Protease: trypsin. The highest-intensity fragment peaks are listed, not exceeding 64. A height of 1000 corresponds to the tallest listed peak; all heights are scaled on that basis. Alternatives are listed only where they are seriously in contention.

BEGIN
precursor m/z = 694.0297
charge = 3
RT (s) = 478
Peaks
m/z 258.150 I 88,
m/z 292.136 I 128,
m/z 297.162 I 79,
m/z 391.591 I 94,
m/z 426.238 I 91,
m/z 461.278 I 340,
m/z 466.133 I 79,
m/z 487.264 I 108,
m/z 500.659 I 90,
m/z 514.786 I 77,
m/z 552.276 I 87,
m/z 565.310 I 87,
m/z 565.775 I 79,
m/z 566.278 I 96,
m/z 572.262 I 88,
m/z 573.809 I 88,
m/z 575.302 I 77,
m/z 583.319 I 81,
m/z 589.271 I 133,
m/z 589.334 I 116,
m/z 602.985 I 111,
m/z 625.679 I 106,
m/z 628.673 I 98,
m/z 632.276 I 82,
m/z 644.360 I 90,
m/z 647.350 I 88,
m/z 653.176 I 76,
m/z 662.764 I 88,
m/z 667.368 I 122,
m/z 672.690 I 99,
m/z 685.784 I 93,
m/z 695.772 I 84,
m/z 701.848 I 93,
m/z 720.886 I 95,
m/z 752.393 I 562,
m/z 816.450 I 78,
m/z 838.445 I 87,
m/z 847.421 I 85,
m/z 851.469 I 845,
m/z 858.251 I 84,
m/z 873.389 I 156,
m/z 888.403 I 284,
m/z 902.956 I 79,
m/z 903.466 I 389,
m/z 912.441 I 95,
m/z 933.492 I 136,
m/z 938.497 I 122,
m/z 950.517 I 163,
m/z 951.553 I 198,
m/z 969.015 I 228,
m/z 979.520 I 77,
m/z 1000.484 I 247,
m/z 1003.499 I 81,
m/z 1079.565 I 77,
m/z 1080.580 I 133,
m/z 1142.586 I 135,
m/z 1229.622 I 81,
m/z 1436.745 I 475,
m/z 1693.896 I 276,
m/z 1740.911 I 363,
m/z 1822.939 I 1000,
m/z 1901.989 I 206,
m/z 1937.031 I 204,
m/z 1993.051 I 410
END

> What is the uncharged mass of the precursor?
Mass (neutral) 2079.067 Da, computed as (m/z − 1.00728) × 3.

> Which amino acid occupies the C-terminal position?
K (lysine).

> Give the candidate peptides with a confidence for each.
SGIEEKPM(+15.99)IEVVYQGEKK
Conf.: very strong
Next best: -

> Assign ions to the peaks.
y4 (461.278), y5 (589.334), y6 (752.393), y7 (851.469), y7^2 (426.238), y8 (950.517), y9 (1079.565), y12 (1436.745), y14 (1693.896), y15 (1822.939), y17 (1993.051), b3 (258.150), b8 (888.403), b10^2 (565.775), b11 (1229.622), y8-NH3 (933.492), y14-H2O^2 (838.445), y15-H2O^2 (902.956), y15-NH3^2 (903.466), b10^2 M+1 (566.278)